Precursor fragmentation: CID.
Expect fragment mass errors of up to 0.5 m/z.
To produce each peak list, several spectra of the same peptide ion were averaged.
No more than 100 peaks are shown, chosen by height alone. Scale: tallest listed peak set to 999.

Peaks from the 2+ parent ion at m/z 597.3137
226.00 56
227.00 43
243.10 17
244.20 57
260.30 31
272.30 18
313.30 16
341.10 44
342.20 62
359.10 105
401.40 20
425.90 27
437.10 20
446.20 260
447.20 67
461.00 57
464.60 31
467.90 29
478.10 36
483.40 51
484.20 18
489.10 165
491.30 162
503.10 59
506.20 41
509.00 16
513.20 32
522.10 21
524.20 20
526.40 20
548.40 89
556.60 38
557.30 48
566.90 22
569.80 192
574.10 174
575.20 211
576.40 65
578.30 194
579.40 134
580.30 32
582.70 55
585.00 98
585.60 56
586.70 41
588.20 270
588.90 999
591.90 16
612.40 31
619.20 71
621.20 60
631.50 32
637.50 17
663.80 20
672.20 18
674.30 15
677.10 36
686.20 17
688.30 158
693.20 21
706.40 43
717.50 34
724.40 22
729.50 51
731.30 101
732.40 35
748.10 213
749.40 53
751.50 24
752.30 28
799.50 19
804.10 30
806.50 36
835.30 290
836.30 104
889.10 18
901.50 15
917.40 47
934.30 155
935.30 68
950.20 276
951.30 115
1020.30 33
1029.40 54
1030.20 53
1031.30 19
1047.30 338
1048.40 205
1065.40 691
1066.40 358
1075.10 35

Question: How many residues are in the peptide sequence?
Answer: Residues: 9.

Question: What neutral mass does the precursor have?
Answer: The expression (m/z − 1.00728) × 2 evaluates to 1192.613 Da.

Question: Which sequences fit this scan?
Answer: {"KDDFIEWIK": "99%"}

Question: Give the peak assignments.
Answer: y8 = 1065.40, y8 M+1 = 1066.40, b8 = 1047.30, y6 = 835.30, prec-H2O²⁺ = 588.20, y3 = 446.20, b6 = 748.10, y4 = 575.20, b4-NH3 = 489.10, y5 = 688.30, b7 = 934.30, b3 = 359.10, y6 M+1 = 836.30, b6-NH3 = 731.30, b5 = 619.20, b7 M+1 = 935.30, y3 M+1 = 447.20, b2-H2O = 226.00, b8-H2O = 1029.40, b3-H2O = 341.10, b4 = 506.20, a4 = 478.10, b6-NH3 M+1 = 732.40